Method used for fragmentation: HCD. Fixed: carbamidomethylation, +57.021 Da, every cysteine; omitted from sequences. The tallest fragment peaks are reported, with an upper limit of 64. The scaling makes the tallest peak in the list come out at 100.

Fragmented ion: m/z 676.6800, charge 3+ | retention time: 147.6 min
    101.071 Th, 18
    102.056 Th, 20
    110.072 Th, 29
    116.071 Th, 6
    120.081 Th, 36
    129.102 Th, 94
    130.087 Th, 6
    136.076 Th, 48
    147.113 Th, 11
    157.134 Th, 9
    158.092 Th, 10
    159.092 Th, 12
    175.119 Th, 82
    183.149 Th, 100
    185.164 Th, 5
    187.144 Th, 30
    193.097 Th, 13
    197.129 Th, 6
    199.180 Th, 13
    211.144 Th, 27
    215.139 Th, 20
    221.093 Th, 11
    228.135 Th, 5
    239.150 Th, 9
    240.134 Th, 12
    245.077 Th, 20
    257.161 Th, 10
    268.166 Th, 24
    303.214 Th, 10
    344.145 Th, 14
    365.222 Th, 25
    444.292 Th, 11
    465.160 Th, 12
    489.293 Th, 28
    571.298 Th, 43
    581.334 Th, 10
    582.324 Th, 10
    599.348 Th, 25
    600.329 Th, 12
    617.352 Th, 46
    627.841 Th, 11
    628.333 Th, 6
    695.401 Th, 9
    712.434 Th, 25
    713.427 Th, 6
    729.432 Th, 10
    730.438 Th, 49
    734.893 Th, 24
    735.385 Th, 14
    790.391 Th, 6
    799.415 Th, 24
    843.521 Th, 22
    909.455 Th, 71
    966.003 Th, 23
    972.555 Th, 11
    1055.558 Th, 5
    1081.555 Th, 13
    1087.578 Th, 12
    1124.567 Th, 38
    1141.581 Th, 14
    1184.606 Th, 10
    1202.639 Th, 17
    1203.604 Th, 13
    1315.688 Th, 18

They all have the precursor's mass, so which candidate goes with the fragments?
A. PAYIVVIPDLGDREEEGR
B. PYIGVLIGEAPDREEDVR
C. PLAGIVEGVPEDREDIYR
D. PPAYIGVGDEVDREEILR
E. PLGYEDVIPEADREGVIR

The answer is E. The b and y ions that match come to 2 for A, 3 for B, 4 for C, 2 for D and 13 for E.

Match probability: 0.90
Matched peaks: 183.15 a2, 175.12 y1, 909.46 y16++, 136.08 Imm-Y, 571.30 y10++, 1124.57 y10-NH3, 211.14 b2, 365.22 y6++, 799.42 y14++, 268.17 b3, 734.89 y13++, 966.00 y17++, 102.06 Imm-E, 245.08 internal ED, 1141.58 y10, 344.15 internal EDV, 193.10 internal GY-CO, 465.16 internal GYED, 627.84 y11++, 444.29 y4, 221.09 internal GY, 158.09 y1-NH3, 729.43 y6